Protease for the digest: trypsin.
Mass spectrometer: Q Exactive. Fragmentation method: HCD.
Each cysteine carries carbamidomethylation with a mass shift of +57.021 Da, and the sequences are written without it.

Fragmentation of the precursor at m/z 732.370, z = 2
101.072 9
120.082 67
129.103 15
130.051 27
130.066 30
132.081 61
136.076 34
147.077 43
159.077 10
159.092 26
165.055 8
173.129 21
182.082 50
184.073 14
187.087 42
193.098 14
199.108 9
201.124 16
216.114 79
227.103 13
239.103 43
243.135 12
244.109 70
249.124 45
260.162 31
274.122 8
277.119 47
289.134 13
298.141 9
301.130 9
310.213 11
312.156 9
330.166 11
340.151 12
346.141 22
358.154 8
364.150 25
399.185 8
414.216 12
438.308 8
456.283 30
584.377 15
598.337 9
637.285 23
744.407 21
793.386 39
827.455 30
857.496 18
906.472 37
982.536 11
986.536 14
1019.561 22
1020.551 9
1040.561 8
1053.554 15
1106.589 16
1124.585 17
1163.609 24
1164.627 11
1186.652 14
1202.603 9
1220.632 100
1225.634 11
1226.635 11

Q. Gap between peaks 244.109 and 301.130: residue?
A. Observed difference: 57.021. Matching residue: glycine (G). Residue mass: 57.021.

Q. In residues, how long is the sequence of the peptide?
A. The peptide is 14 residues long.

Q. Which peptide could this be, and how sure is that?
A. GWGGSLLRPEATGY [0.99]

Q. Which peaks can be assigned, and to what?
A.
182.082  y1
239.103  y2
340.151  y3
637.285  y6
793.386  y7
906.472  y8
1019.561  y9
1106.589  y10
1163.609  y11
1220.632  y12
244.109  b2
301.130  b3
358.154  b4
827.455  b8
1053.554  b10
1124.585  b11
1225.634  b12
216.114  a2
159.077  internal-TG
173.129  internal-SL-CO
199.108  internal-PE-CO
201.124  internal-SL
227.103  internal-PE
298.141  internal-PEA
136.076  immonium Y
159.092  immonium W
1226.635  b12 M+1